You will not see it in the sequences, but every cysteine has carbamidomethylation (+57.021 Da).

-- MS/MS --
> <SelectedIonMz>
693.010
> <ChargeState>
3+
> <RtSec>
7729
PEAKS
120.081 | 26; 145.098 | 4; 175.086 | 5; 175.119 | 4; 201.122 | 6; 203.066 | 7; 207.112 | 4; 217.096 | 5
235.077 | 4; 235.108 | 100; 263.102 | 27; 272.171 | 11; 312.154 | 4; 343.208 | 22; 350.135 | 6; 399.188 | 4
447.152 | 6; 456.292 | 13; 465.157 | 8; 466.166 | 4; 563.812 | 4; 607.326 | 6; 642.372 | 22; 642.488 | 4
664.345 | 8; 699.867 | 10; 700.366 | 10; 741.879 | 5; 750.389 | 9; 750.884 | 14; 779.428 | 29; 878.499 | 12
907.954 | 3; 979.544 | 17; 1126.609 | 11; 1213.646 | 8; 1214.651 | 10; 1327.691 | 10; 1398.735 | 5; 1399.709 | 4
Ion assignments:
  175.119 y1 +R
  272.171 y2 +P
  343.208 y3 +A
  456.292 y4 +I
  642.372 y5 +W
  779.428 y6 +H
  878.499 y7 +V
  979.544 y8 +T
  1126.609 y9 +F
  563.812 y9^2
  1213.646 y10 +S
  607.326 y10^2
  1327.691 y11 +N
  664.345 y11^2
  1398.735 y12 +A
  699.867 y12^2
  750.389 y13^2 +T
  907.954 y16^2 +SDI
  263.102 b2 +DF
  350.135 b3 +S
  465.157 b4 +D
  741.879 y13-NH3^2
  447.152 b4-H2O
  235.108 a2
  201.122 int(TV)
  203.066 int(SD)
  120.081 Imm-F
  700.366 y12^2 13C
  750.884 y13^2 13C
  1214.651 y10 13C
Putative IDs:
1. DFSDITANSFTVHWIAPR (99%)
Modified residues: none; Monoisotopic mass: 2076.0065 Da; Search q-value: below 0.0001; Source protein: Fibronectin (FN1, P02751); Organism: Homo sapiens; Neutral mass: 2076.008 Da; Specificity: one end was not made by the enzyme

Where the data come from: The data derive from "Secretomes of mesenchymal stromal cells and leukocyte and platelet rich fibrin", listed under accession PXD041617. This one is from Homo sapiens. Conditioned media (48 h supplement-free culture or L-PRF), 3 kDa ultrafiltration, BCA assay, 10 µg protein trypsin digested; 0.5 µg peptides on Ultimate 3000 nano-LC with Orbitrap Exploris 480, label-free quantitation. Sample conditions: material: L-PRF conditioned medium; extract: conditioned medium, 3 kDa ultrafiltration. The sample was digested using trypsin. Precursor fragmentation: HCD.